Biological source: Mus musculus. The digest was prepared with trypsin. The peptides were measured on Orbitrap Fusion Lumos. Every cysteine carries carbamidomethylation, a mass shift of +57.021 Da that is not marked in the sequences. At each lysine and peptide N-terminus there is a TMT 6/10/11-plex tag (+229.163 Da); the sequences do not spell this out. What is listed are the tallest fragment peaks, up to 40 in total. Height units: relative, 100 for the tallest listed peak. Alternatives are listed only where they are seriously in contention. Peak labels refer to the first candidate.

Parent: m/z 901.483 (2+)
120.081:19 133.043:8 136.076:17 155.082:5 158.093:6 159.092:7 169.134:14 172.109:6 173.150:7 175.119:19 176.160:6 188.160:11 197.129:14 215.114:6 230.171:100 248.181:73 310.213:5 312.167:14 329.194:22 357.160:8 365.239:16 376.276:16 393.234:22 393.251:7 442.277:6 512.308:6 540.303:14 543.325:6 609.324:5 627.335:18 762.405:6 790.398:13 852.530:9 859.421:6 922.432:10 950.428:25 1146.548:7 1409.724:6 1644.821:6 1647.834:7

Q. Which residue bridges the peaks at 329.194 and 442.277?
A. The gap equals 113.083 and corresponds to leucine or isoleucine (L/I), which has a residue mass of 113.084.

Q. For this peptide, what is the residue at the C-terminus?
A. That is arginine (R).

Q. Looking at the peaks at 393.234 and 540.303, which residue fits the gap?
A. The observed gap, 147.069, agrees with the residue mass of phenylalanine (F), 147.068.

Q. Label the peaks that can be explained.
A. y1 +R = 175.12; y3 +PG = 329.19; y4 +I = 442.28; y5 +T = 543.33; y8 +PVI = 852.53; y12 = 1409.72; b1 +Y = 393.23; b2 +F = 540.30; b3 +S = 627.34; b4 +Y = 790.40; b5 +C = 950.43; b7 +PV = 1146.55; y1-17 = 158.09; y2-17 = 215.11; y3-17 = 312.17; b3-18 = 609.32; a1 = 365.24; a2 = 512.31; a4 = 762.41; a5 = 922.43; internal-PG = 155.08; internal-PV-28 = 169.13; internal-PV = 197.13; internal-PVI = 310.21; internal-CPV = 357.16; F immonium = 120.08; C(cam) immonium = 133.04; Y immonium = 136.08; intact tag = 230.17

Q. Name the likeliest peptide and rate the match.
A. YFSYCPVITIPGR [very strong, 99%]

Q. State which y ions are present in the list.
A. y1, y3, y4, y5, y8 and y12.